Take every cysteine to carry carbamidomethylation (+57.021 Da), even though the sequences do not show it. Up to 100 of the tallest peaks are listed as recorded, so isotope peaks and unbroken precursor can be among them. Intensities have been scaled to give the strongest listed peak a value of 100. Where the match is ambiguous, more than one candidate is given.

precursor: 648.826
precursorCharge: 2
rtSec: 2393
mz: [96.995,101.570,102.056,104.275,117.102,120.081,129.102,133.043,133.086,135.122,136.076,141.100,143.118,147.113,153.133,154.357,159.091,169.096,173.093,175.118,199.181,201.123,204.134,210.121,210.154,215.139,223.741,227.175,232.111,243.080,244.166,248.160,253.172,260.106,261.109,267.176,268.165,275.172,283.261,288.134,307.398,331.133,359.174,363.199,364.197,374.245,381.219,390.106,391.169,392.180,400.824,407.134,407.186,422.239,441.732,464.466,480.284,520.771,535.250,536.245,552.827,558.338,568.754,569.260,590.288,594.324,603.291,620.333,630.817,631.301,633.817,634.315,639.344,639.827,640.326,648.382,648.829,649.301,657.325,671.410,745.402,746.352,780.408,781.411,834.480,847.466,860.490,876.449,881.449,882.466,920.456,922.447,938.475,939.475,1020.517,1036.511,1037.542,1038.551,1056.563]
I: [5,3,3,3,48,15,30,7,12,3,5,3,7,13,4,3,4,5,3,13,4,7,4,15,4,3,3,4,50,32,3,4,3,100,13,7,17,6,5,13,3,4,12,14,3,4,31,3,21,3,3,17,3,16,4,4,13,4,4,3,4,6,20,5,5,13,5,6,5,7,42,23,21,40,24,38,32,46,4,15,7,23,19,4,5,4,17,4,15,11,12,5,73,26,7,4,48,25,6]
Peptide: VCVGTWNVNGGK(+6.02) (99%)
PTMs: a heavy SILAC label on K12; Theoretical neutral mass: 1295.6388 Da; Matched intensity: 46%; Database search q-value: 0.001; Source protein: Synaptojanin-1 (Synj1, Q8CHC4); Stretches of unproven order: V1-C2
Peaks accounted for: imm(C(cam)) at 133.043; y1-H2O at 135.122; y1 at 153.133; imm(W) at 159.091; y2 at 210.154; a2 at 232.111; b2 at 260.106; b2 iso1 at 261.109; y3 at 267.176; int. TW at 288.134; b3 at 359.174; y4-NH3 at 364.197; y4 at 381.219; y5 at 480.284; y11-H2O^2 at 590.288; y6 at 594.324; precursor-H2O^2 at 639.827; precursor-H2O^2 iso1 at 640.326; precursor^2 at 648.829; y7 at 780.408; y7 iso1 at 781.411; y8 at 881.449; y9-H2O at 920.456; y9 at 938.475; y9 iso1 at 939.475; y10-NH3 at 1020.517; y10 at 1037.542; y10 iso1 at 1038.551

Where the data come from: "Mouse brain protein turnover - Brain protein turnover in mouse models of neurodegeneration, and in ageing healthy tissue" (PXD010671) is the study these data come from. Taxon: Mus musculus. Experimental condition: medium: heavy lysine (13C6-lysine) diet. Proteins were cut into peptides with trypsin. Instrument used: Q Exactive. Fragmentation used: HCD.